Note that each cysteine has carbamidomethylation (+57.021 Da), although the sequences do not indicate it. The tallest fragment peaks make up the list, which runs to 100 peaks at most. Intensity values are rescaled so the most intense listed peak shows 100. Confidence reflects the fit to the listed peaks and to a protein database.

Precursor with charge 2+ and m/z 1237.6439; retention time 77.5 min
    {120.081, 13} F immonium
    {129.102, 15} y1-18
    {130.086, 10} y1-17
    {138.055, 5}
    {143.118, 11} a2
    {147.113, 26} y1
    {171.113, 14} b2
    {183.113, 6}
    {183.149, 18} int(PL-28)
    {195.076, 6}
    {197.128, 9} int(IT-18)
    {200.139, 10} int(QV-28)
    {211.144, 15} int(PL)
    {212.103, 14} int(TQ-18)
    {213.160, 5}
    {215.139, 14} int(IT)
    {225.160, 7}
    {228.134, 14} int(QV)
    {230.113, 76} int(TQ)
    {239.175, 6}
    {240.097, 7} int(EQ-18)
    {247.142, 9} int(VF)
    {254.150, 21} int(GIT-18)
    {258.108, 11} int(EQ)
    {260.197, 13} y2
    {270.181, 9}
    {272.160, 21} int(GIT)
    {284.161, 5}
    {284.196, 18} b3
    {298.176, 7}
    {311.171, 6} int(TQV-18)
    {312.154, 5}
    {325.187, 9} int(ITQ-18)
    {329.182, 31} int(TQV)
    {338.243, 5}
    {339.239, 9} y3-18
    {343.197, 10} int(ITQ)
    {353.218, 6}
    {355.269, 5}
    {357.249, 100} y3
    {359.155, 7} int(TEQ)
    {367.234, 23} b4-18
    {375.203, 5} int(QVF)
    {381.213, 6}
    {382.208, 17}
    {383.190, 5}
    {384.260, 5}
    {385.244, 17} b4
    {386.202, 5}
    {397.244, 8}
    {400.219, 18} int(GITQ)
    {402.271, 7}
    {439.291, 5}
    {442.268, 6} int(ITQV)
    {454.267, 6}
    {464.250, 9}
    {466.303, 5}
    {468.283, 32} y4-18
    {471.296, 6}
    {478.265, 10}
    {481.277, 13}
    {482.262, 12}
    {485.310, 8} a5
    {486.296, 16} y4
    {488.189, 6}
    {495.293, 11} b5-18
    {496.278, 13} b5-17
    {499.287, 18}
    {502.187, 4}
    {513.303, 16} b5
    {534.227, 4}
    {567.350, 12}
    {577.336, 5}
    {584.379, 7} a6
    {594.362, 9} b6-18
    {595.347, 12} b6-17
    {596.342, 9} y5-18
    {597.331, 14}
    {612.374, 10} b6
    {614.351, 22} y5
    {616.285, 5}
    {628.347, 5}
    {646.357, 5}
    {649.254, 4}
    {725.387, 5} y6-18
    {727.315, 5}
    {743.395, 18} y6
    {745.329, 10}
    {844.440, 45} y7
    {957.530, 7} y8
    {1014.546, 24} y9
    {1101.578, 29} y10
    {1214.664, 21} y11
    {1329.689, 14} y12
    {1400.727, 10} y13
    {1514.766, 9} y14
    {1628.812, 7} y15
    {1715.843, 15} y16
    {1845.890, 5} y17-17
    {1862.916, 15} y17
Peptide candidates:
1. LGITQVFSNNADLSGITEQEPLK [0.99]
Modified residues: none
Formula: C108H176N28O38
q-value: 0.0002
Precursor neutral mass: 2473.273 Da
Order taken from the database: L1-G2

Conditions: The protease used was trypsin. Analysis was carried out on Q Exactive.